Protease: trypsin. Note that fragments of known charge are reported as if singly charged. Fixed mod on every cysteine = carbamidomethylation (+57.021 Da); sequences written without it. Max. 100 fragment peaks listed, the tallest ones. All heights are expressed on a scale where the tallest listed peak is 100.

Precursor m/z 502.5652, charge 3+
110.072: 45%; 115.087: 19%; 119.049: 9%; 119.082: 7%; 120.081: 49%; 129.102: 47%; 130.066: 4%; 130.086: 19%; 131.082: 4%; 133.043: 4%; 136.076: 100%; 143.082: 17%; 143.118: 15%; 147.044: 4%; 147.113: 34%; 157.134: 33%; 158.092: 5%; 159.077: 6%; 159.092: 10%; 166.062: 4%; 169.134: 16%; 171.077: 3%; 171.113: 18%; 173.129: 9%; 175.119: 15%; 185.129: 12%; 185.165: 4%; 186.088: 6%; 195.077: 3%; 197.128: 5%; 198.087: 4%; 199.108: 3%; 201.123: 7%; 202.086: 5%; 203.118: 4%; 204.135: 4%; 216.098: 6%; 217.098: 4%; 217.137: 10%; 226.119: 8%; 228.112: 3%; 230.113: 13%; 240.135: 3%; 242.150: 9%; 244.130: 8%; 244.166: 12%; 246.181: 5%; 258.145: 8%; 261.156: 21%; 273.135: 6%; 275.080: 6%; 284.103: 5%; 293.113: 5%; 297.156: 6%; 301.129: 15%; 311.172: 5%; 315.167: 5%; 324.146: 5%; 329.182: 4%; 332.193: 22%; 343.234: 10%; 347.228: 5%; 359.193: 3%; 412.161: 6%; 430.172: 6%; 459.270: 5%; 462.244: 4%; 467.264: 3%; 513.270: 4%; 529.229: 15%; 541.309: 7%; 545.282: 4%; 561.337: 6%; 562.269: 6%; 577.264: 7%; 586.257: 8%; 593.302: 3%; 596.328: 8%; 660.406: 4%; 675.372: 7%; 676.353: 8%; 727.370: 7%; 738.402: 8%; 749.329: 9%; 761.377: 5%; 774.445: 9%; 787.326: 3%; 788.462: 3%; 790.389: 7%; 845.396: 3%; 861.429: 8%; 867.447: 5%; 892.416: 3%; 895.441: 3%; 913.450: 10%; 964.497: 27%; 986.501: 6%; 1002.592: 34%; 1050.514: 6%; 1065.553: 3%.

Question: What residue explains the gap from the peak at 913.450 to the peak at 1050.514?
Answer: Spacing 137.064 -> histidine (H), residue mass 137.059.

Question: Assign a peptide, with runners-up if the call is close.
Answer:
- YEYHWADGHTVK, probability 99%

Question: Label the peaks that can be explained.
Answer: y(1) at 147.11, y(2) at 246.18, y(3) at 347.23, y(5) at 541.31, y(7) at 727.37, y(8) at 913.45, y(9) at 1050.51, b(2) at 293.11, y(1)-H2O at 129.10, y(1)-NH3 at 130.09, y(4)-NH3 at 467.26, y(8)-H2O at 895.44, int(EYH-H2O) at 412.16, int(EYH) at 430.17, immonium H at 110.07, immonium Y at 136.08, immonium W at 159.09

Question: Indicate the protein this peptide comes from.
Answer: MOB kinase activator-like 1 isoform X1 (LOC118270042, A0A2H1VAB1, Spodoptera frugiperda), residues 93 to 104; number of other genes with the same peptide: 1.

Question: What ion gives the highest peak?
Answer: m/z 136.076 is due to immonium Y, that is, the immonium ion of tyrosine.